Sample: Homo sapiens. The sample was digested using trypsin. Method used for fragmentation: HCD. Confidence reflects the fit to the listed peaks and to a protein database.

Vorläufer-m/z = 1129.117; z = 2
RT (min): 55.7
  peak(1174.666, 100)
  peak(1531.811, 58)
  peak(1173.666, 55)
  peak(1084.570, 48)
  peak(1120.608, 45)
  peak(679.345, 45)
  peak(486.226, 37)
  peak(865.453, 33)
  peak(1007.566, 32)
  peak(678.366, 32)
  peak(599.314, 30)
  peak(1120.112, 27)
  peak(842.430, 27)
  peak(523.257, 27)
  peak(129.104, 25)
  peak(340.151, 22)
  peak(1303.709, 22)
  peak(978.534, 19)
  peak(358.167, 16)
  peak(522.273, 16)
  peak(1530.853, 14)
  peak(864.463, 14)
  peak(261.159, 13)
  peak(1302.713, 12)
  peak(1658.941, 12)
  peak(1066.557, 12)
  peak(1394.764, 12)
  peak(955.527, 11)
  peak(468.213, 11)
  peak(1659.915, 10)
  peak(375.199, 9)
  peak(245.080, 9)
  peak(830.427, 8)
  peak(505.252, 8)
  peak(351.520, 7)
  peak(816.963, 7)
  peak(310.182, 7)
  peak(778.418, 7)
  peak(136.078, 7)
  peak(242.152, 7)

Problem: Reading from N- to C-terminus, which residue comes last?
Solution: That is lysine (K).

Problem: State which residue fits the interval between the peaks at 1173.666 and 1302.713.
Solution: The spacing of 129.047 matches glutamate (E), whose residue mass is 129.043.

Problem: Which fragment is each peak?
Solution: 1173.666: y11; 1084.570: b9; 1120.608: prec-NH3^2+; 486.226: b4; 678.366: y6; 599.314: b5; 1120.112: prec-H2O^2+; 842.430: b7; 129.104: y1-H2O; 340.151: b3-H2O; 358.167: b3; 522.273: y4; 1530.853: y14; 864.463: y8; 261.159: y2; 1302.713: y12; 1658.941: y15; 1066.557: b9-H2O; 955.527: b8; 468.213: b4-H2O; 375.199: y3; 245.080: b2; 505.252: y4-NH3; 242.152: int. IQ

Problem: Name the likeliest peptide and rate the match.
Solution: EDIQLKDLEPVLSVGVFNNK (near certain)